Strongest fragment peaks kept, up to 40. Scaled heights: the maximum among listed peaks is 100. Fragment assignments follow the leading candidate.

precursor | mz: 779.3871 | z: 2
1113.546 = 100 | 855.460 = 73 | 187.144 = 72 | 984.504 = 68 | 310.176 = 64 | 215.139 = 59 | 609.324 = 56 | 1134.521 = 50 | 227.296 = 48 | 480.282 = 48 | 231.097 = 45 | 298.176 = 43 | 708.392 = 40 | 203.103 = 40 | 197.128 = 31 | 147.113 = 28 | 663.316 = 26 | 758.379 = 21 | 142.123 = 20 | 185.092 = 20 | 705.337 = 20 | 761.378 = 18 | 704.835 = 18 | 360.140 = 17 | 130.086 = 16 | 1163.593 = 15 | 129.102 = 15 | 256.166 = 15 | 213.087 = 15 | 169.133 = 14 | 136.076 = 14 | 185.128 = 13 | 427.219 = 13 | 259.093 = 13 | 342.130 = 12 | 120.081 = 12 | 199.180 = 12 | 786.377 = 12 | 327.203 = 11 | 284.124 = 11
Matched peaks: y1 +K at 147.113 | y2 +Y at 310.176 | y4 +GI at 480.282 | y5 +E at 609.324 | y6 +V at 708.392 | y7 +F at 855.460 | y8 +E at 984.504 | y9 +E at 1113.546 | b2 +LT at 215.139 | y1-H2O at 129.102 | y1-NH3 at 130.086 | y11-H2O(2+) at 663.316 | b2-H2O at 197.128 | b3-H2O at 298.176 | b4-H2O at 427.219 | a2 at 187.144 | TT-H2O internal at 185.092 | TT internal at 203.103 | TE-H2O internal at 213.087 | TE internal at 231.097 | EE internal at 259.093 | TEE-H2O internal at 342.130 | TEE internal at 360.140 | immonium F at 120.081 | immonium Y at 136.076
Candidate: LTTEEEFVEGIYK (0.99)
Share of listed intensity explained: 76% | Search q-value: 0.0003 | From protein: Transthyretin (TTR, P02766) | Species: Homo sapiens | Termini: one end was not made by the enzyme | Order taken from the database: L1-T2, T3-E4, G10-I11

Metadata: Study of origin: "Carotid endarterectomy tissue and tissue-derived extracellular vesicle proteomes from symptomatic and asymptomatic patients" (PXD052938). organism=Homo sapiens. For digestion, trypsin was used. For these measurements the instrument was Orbitrap Exploris 480 and fragmentation was done by HCD.